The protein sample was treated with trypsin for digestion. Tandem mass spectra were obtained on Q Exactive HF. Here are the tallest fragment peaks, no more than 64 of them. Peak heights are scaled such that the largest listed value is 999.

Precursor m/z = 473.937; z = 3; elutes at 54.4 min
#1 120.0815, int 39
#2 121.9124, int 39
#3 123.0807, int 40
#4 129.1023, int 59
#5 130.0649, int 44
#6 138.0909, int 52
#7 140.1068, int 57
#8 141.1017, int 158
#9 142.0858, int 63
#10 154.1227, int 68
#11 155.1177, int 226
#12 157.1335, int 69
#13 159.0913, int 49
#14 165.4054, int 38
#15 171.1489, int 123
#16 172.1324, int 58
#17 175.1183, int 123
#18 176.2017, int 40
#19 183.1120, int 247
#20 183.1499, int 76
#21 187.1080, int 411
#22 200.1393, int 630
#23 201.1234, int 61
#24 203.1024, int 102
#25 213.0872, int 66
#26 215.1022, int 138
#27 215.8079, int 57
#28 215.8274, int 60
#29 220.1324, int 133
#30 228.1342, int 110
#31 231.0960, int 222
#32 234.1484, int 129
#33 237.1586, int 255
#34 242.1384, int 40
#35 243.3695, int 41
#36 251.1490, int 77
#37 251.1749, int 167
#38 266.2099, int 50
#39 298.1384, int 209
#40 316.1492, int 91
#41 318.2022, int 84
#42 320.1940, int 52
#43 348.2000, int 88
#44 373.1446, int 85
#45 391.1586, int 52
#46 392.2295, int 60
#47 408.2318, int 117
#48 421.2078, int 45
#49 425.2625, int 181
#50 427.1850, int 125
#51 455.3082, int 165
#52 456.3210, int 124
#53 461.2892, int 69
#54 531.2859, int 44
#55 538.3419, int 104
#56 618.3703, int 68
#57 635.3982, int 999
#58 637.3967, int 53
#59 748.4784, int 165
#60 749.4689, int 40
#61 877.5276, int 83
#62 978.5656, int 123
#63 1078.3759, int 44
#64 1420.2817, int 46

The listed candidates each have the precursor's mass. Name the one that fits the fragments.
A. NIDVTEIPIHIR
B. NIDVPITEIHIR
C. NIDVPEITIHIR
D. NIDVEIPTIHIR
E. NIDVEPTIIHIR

Option A: NIDVTEIPIHIR. b and y ions matched to peaks: 9 for A, 5 for B, 5 for C, 5 for D and 5 for E.

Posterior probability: 0.99
Explained peaks:
- 175.1183: y1
- 200.1393: a2
- 228.1342: b2
- 298.1384: int. DVT-H2O
- 316.1492: int. DVT
- 318.2022: y5++
- 348.2000: int. PIH
- 408.2318: y3-NH3
- 425.2625: y3
- 461.2892: int. IPIH
- 538.3419: y4
- 618.3703: y5-NH3
- 635.3982: y5
- 748.4784: y6
- 877.5276: y7
- 978.5656: y8